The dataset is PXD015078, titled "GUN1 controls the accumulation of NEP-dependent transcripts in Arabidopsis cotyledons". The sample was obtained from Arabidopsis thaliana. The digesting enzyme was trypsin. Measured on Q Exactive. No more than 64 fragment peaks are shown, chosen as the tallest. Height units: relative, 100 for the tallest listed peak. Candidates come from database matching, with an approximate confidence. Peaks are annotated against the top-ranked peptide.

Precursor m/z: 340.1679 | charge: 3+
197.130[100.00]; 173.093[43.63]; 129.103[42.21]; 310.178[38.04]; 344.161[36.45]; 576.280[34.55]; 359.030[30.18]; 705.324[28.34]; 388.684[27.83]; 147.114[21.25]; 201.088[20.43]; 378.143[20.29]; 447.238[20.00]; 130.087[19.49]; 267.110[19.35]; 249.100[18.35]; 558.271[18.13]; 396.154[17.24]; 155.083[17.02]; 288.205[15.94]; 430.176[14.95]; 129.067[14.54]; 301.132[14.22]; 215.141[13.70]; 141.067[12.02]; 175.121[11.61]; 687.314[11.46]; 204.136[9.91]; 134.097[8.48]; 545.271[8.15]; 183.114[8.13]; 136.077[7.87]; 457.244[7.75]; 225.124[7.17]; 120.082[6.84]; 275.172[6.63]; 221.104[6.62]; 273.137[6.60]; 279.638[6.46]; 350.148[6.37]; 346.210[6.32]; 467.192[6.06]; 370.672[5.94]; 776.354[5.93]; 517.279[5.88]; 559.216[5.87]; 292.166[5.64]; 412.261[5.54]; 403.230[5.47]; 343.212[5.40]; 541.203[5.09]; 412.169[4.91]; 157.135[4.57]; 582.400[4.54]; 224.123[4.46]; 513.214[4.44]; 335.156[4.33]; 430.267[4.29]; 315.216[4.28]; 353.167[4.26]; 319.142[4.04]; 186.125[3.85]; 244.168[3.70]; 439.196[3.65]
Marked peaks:
y1-H2O 129.10
y1-NH3 130.09
immonium Y 136.08
y1 147.11
a2 215.14
y3++ 224.12
b2-H2O 225.12
y4-H2O++ 279.64
y2-H2O 292.17
y2 310.18
y5-H2O++ 344.16
y5++ 353.17
internal EEH-H2O 378.14
y6++ 388.68
internal EEH 396.15
internal EHY 430.18
y3 447.24
internal AEEH 467.19
y4-H2O 558.27
internal EEHY 559.22
y4 576.28
y5-H2O 687.31
y5 705.32
y6 776.35
Best hit: ELAEEHYK, very high, 99%
Mods: none; Formula: C45H67N11O16; Monoisotopic mass: 1017.4767 Da; Bonds covered: 6 of 7; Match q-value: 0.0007; Residues whose order the peaks leave open: E1-L2